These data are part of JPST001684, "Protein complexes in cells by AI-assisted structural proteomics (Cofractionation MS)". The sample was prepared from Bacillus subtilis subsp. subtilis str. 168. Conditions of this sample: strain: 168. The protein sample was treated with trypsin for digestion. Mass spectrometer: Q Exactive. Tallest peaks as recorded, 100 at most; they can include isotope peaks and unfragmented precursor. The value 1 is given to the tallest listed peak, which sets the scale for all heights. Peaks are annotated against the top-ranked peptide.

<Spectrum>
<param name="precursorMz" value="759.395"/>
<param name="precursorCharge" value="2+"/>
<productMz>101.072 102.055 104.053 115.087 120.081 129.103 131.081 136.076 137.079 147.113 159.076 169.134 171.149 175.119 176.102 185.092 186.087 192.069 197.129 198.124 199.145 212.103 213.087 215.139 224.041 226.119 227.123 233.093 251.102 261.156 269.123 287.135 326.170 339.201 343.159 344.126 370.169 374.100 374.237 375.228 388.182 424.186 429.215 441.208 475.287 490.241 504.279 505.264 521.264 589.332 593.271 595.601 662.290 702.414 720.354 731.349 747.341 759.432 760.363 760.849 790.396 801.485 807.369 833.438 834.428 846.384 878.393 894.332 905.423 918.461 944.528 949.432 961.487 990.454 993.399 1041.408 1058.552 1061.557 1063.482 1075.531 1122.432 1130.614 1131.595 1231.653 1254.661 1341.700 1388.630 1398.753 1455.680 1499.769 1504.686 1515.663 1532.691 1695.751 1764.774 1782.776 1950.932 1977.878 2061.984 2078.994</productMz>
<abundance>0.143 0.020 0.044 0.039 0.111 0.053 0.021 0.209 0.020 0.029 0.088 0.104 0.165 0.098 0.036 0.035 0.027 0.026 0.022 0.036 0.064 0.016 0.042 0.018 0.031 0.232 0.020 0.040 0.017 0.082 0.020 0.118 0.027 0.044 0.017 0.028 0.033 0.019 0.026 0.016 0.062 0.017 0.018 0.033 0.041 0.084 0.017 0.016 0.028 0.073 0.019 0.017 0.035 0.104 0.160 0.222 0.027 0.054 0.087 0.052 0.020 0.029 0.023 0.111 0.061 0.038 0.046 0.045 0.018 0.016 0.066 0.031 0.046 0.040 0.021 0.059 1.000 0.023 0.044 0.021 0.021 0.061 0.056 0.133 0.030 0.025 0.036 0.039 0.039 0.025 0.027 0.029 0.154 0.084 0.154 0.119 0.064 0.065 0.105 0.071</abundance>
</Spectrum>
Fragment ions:
  147.113 y1+ +K
  261.156 y2+ +N
  374.237 y3+ +L
  475.287 y4+ +T
  589.332 y5+ +N
  702.414 y6+ +L
  801.485 y7+ +V
  1130.614 y10+ +ADE(+14.02)
  1231.653 y11+ +T
  159.076 b2+ +TG
  287.135 b3+ +Q
  388.182 b4+ +T
  129.103 y1-H2O+
  1341.700 y12-H2O+
  269.123 b3-H2O+
  370.169 b4-H2O+
  441.208 b5-H2O+
  131.081 a2+
  101.072 imm(Q)
Top candidate: TGQTADE(+14.02)VLNTLNK, 85%
PTMs: methylation on E7
Calculated mass: 1516.7733 Da
Bond coverage: 10 of 13
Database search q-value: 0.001
Protein: Acetate kinase (ackA, P37877)
Taxon: Bacillus subtilis
Measured neutral mass: 1516.775 Da
Order not shown by the fragments: T1-G2, A5-E7